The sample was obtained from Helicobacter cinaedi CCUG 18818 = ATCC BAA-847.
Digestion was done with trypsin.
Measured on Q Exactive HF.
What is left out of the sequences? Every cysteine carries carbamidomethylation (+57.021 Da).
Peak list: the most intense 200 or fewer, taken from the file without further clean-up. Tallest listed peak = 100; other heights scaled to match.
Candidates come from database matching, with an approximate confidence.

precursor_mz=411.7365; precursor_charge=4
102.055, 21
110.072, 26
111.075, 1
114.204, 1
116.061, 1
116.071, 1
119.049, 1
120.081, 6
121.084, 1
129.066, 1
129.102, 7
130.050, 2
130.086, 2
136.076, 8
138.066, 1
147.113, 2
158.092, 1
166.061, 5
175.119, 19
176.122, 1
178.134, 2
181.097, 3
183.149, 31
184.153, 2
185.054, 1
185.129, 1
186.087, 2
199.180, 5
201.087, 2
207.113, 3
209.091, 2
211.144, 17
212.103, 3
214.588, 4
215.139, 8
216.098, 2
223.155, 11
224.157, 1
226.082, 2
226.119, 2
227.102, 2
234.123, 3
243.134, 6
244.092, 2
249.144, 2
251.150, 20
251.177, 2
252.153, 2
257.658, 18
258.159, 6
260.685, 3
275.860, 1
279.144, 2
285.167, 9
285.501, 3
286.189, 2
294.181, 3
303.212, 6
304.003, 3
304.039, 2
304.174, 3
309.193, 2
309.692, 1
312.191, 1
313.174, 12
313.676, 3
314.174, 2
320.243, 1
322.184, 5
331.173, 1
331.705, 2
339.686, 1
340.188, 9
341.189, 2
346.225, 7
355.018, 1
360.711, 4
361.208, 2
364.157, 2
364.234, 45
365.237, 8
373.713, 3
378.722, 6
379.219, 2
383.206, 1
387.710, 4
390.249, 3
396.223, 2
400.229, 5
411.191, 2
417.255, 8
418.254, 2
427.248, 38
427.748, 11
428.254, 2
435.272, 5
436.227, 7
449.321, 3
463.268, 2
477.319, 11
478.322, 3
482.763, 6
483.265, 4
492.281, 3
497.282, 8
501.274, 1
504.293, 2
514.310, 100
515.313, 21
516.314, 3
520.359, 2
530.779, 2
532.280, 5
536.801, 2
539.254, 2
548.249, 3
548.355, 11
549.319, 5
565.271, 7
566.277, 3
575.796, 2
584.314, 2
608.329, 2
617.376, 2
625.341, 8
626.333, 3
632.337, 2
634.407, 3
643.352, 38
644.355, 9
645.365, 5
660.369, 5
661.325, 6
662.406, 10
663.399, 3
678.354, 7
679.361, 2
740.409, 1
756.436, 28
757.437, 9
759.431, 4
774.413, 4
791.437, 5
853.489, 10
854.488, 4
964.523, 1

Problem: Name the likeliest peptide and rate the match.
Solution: LIHIANEPLEPNKR - 98%

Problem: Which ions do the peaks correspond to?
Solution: 514.31 is y4 | 364.23 is b3 | 427.25 is y7++ | 643.35 is y5 | 183.15 is int(PL-CO) | 756.44 is y6 | 110.07 is imm H | 515.31 is y4 isotope | 102.06 is imm E | 251.15 is int(IH) | 175.12 is y1 | 257.66 is y4++ | 211.14 is int(PL) | 313.17 is y5-H2O++ | 427.75 is y7++ isotope | 548.36 is b5 | 223.16 is int(IH-CO) | 477.32 is b4 | 853.49 is y7 | 644.36 is y5 isotope | 340.19 is int(EPL) | 285.17 is y7+++ | 757.44 is y6 isotope | 417.26 is y3 | 365.24 is b3 isotope | 497.28 is y4-NH3 | 215.14 is int(LE-CO) | 625.34 is y5-H2O | 436.23 is int(HIAN) | 346.23 is b3-H2O | 378.72 is y6++ | 243.13 is int(LE) | 482.76 is y8-H2O++ | 303.21 is y2 | 258.16 is y4++ isotope | 322.18 is y5++ | 435.27 is int(IHIA) | 791.44 is b7 | 199.18 is a2 | 400.23 is y3-NH3 | 854.49 is y7 isotope | 387.71 is b7-NH3++ | 774.41 is b7-NH3 | 483.27 is y8-H2O++ isotope | 313.68 is y5-H2O++ isotope | 212.10 is int(PN) | 449.32 is a4 | 478.32 is b4 isotope | 516.31 is y4 2nd isotope | 285.50 is y7+++ isotope | 249.14 is y4-NH3++ | 244.09 is int(NE) | 341.19 is int(EPL) isotope | 331.71 is b6++ | 216.10 is int(NE-CO) | 184.15 is int(PL-CO) isotope | 575.80 is y10-NH3++ | 226.08 is int(NE-H2O) | 520.36 is a5 | 252.15 is int(IH) isotope | 186.09 is int(AN) | 209.09 is int(EP-H2O) | 428.25 is y7++ 2nd isotope | 286.19 is y2-NH3 | 632.34 is y11-NH3++ | 584.31 is y10++ | 227.10 is int(EP) | 396.22 is b7++ | 176.12 is y1 isotope | 964.52 is y8-H2O | 224.16 is int(IH-CO) isotope | 111.08 is imm H isotope | 158.09 is y1-NH3 | 185.13 is int(IA)

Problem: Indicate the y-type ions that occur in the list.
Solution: y1, y2, y3, y4, y5, y6, y7 and y10.